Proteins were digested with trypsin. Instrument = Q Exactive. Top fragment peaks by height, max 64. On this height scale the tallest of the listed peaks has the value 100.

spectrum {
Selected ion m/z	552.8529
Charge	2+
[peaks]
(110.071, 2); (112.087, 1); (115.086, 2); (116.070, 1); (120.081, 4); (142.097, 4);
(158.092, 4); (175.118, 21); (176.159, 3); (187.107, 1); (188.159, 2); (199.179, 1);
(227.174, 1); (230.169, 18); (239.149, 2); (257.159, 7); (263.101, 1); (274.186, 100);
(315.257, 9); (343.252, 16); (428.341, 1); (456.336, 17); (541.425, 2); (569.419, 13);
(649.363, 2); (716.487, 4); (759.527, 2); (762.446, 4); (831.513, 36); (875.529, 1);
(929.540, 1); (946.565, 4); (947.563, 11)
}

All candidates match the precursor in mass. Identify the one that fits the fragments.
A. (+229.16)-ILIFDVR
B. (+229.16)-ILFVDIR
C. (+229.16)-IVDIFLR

(+229.16)-ILIFDVR, listed as A. Matching the b and y ions to the spectrum gives 9 for A, 5 for B and 3 for C.

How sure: 99%
Fragment matches:
274.186,y2
831.513,b5
175.118,y1
230.169,intact tag
456.336,b2
343.252,b1
569.419,b3
315.257,a1
257.159,y2-NH3
158.092,y1-NH3
716.487,b4
120.081,imm F
762.446,y6
649.363,y5
541.425,a3
199.179,LI-CO internal
112.087,imm R-NH3
428.341,a2
263.101,FD internal
227.174,LI internal